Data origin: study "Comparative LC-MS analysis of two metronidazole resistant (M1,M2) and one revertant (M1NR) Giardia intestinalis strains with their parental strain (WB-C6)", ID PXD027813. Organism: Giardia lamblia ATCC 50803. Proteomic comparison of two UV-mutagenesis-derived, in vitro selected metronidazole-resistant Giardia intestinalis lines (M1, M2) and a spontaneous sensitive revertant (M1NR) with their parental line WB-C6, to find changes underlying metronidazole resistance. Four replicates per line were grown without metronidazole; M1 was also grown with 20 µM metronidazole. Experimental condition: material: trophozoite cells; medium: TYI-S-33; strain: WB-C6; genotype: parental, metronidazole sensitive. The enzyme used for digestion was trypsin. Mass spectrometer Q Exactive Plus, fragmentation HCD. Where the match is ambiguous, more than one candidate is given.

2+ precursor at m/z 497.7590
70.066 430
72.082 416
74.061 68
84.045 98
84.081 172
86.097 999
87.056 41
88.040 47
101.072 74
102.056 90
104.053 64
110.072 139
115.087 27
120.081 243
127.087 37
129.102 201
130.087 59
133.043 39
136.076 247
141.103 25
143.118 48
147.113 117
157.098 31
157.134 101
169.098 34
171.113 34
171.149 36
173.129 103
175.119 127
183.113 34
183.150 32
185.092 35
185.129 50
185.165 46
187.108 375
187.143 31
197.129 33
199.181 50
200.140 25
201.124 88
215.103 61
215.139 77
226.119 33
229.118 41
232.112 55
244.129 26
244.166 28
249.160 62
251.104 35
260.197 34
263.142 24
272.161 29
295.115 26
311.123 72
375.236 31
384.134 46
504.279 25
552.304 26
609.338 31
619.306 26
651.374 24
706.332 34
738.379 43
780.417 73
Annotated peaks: 147.113 is y1 +K, 260.197 is y2 +L, 552.304 is y4 +EY, 651.374 is y5 +V, 780.417 is y6 +E, 215.103 is b2 +DV, 129.102 is y1-H2O, 130.087 is y1-NH3, 88.040 is a1, 187.108 is a2, 201.124 is VE-CO internal, 229.118 is VE internal, 72.082 is immonium V, 84.045 is immonium E-H2O, 84.081 is immonium K-NH3, 86.097 is immonium L/I, 102.056 is immonium E, 136.076 is immonium Y
Sequences that fit:
1. DVEVEYLK [99%]
Molecular formula: C45H71N9O16; Calculated mass: 993.5019 Da; Mass error: +1.6 ppm; Share of listed intensity explained: 54%; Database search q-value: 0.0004; Source protein: tRNA (N(6)-L-threonylcarbamoyladenosine(37)-C(2))-methylthiotransferase (GL50803_00102963, A8BNK5); Position in protein: 190-197; Species: Giardia intestinalis